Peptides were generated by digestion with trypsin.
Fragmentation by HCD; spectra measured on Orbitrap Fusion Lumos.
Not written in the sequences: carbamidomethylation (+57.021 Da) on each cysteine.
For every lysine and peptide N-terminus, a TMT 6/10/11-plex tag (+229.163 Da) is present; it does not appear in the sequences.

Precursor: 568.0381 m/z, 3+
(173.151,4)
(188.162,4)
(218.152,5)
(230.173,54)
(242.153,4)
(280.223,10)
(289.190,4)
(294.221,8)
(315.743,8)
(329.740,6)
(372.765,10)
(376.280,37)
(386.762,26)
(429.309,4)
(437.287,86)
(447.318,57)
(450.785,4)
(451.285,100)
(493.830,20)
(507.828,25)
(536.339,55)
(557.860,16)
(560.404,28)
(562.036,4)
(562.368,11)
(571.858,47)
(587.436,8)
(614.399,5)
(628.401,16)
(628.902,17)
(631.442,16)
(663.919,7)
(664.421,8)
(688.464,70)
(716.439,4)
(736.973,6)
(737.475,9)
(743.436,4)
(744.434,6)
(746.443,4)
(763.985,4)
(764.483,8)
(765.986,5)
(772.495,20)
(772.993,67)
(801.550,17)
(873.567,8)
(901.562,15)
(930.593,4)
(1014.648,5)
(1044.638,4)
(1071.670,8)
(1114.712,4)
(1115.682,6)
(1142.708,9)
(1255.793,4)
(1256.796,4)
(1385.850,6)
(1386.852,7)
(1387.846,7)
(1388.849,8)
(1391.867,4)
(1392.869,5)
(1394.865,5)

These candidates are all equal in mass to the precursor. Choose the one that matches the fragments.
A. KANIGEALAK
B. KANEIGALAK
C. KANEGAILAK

B, peptide KANEIGALAK.

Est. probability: 99%
Peak identities: {"whole tag": 230.173, "int IGA": 242.153, "b1++": 294.221, "b2++": 329.740, "y1+": 376.280, "b3++": 386.762, "y2-H2O+": 429.309, "y2+": 447.318, "b4++": 451.285, "b5++": 507.828, "b6++": 536.339, "y3+": 560.404, "precursor-H2O+++": 562.036, "precursor-NH3+++": 562.368, "b7++": 571.858, "b1+": 587.436, "b8++": 628.401, "b8++ iso1": 628.902, "y4+": 631.442, "b9++": 663.919, "b9++ iso1": 664.421, "y5+": 688.464, "y6+": 801.550, "a4+": 873.567, "b4+": 901.562, "y7+": 930.593, "b5+": 1014.648, "y8+": 1044.638, "b6+": 1071.670, "a7+": 1114.712, "y9+": 1115.682, "b7+": 1142.708, "b8+": 1255.793, "b8+ iso1": 1256.796}